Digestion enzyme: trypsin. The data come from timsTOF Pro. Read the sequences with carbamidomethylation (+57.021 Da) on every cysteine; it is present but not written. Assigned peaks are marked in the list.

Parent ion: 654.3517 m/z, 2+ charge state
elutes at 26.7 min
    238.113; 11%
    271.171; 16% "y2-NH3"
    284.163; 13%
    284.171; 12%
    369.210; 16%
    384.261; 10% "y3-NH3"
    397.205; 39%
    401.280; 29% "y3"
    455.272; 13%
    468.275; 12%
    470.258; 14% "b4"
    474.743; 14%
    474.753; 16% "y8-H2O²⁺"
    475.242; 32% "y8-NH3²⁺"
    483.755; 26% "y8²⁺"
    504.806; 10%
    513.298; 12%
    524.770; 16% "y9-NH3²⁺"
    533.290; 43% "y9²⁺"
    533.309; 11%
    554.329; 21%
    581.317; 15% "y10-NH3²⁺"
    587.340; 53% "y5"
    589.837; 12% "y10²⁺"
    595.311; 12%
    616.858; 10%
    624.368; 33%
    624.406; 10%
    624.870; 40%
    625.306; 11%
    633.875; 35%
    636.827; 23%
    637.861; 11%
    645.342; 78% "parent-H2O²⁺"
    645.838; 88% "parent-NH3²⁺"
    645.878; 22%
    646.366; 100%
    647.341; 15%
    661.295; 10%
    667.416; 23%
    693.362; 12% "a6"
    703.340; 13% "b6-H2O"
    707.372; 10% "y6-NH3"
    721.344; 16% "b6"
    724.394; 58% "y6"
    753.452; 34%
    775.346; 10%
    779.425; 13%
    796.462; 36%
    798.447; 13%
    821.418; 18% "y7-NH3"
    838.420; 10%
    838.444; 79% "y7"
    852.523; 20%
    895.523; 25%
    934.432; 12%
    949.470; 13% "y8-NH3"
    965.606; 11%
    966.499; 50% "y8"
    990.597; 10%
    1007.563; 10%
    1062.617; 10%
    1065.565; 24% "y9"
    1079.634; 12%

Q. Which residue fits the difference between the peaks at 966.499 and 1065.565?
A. The match is valine (V): gap 99.066, residue mass 99.068.

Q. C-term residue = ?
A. Arginine (R)

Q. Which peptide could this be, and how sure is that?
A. {"ELVQNHADLLR": 0.99}

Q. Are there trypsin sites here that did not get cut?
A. No site was missed.

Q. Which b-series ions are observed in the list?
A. b4 and b6.